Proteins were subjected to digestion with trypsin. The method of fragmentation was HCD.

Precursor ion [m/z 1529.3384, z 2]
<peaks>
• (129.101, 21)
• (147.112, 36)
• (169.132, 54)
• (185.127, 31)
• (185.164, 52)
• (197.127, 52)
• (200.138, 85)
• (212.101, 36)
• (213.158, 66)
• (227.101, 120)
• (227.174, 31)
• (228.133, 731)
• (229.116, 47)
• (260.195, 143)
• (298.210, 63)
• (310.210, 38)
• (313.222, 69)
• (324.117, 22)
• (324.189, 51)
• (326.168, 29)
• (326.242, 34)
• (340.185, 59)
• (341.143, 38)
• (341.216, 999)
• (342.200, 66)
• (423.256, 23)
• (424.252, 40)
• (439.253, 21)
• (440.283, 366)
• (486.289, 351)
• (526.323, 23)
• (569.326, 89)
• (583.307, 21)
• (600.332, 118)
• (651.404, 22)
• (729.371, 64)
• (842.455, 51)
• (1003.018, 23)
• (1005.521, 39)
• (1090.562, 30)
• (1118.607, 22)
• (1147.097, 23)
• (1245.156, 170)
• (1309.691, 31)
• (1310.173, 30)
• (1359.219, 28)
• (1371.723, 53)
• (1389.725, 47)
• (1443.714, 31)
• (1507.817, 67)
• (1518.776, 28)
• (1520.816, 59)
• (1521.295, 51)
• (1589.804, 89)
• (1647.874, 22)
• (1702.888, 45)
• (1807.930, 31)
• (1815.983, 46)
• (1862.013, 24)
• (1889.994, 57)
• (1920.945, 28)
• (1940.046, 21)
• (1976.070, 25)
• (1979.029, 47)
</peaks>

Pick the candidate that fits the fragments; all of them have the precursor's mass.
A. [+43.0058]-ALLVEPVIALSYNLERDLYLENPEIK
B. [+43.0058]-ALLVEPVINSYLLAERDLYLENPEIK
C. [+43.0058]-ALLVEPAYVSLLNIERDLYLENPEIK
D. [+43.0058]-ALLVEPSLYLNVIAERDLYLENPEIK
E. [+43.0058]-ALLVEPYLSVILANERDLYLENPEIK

[+43.0058]-ALLVEPVINSYLLAERDLYLENPEIK (B). Count of matched b and y ions: 20 for A, 24 for B, 18 for C, 20 for D and 18 for E.

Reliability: 99%
Fragment ions:
- y1-18, 129.101
- y1, 147.112
- int(PV-28), 169.132
- int(LA), 185.127
- int(LV-28), 185.164
- int(PV), 197.127
- a2, 200.138
- int(NP), 212.101
- int(LV), 213.158
- int(EP), 227.101
- int(LL), 227.174
- b2, 228.133
- int(VE), 229.116
- y2, 260.195
- int(LLA), 298.210
- int(PVI), 310.210
- a3, 313.222
- int(LVE-18), 324.189
- int(VEP), 326.168
- int(LLV), 326.242
- int(PEI), 340.185
- int(ENP), 341.143
- b3, 341.216
- int(LVE), 342.200
- int(PVIN), 424.252
- int(LVEP), 439.253
- b4, 440.283
- y4, 486.289
- b5, 569.326
- y5-17, 583.307
- y5, 600.332
- y6, 729.371
- y7, 842.455
- y8, 1005.521
- y18^2, 1090.562
- y9, 1118.607
- y19^2, 1147.097
- y21^2, 1245.156
- y22^2, 1309.691
- y23^2, 1359.219
- y11-18, 1371.723
- y11, 1389.725
- y12, 1518.776
- prec-17^2, 1520.816
- y13, 1589.804
- y14, 1702.888
- y15, 1815.983
- b17, 1940.046
- y16, 1979.029